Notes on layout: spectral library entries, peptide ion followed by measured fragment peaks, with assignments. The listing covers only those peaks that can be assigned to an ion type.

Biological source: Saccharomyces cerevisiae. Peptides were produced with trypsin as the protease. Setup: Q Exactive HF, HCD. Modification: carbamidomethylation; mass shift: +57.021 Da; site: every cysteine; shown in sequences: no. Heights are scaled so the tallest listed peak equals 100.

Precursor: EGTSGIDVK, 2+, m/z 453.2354
129.102 100 y1-18
130.086 27 y1-17
147.113 52 y1
159.076 14 a2
169.061 13 b2-18
246.182 47 y2
270.108 10 b3-18
286.140 12 int GID
361.208 17 y3
531.314 39 y5
618.346 30 y6
Match probability: 0.90

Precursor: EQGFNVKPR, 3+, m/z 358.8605
120.081 90 imm(F)
175.119 100 y1
177.102 62 int GF-28
205.097 18 int GF
240.097 24 b2-18
272.172 96 y2
298.679 18 y5-17^2+
307.192 40 y5^2+
380.727 18 y6^2+
400.267 88 y3
409.238 48 y7^2+
464.755 59 y8-17^2+
499.336 55 y4
596.353 27 y5-17
613.379 66 y5
Match probability: 0.99

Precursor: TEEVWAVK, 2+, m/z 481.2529
129.103 42 y1-18
130.087 18 y1-17
147.113 32 y1
159.092 27 imm(W)
203.103 100 a2
213.086 9 b2-18
231.097 51 b2
246.182 21 y2
258.123 12 int WA
317.219 27 y3
357.192 17 int VWA
360.140 13 b3
397.187 13 int EVW-18
415.199 17 int EVW
503.298 36 y4
602.367 26 y5
713.405 11 y6-18
731.410 66 y6
860.451 23 y7
Match probability: 0.99

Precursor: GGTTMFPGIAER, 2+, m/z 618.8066
120.081 13 imm(F)
143.118 19 int GI-28
171.113 6 int GI
175.119 12 y1
299.135 11 b4-18
321.681 7 y6^2+
375.203 5 y3
430.172 5 b5-18
545.304 10 y5
625.333 5 y6-17
642.358 100 y6
789.426 56 y7
920.466 27 y8
1021.514 9 y9
Match probability: 0.99

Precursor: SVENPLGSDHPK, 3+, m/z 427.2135
110.072 26 imm(H)
129.102 60 y1-18
130.087 12 y1-17
147.113 19 y1
159.113 100 a2
183.149 30 int PL-28
187.108 34 b2
211.144 11 int PL
226.082 15 int EN-18
226.155 11 y2-18
244.093 21 int EN
244.166 28 y2
381.224 13 y3
397.147 29 int GSDH
430.194 31 b4
496.253 8 y4
510.222 13 b5-17
527.245 10 b5
583.287 8 y5
607.280 9 int PLGSDH
640.305 98 y6
753.390 17 y7
850.441 21 y8
Match probability: 0.99

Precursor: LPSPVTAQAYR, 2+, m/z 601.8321
175.119 15 y1
183.149 27 a2
211.144 26 b2
298.172 14 b3
453.247 52 y8^2+
545.293 14 y10^2+
608.318 21 y5
709.364 76 y6
808.431 21 y7
905.490 100 y8
992.516 87 y9
1089.579 14 y10
Match probability: 0.99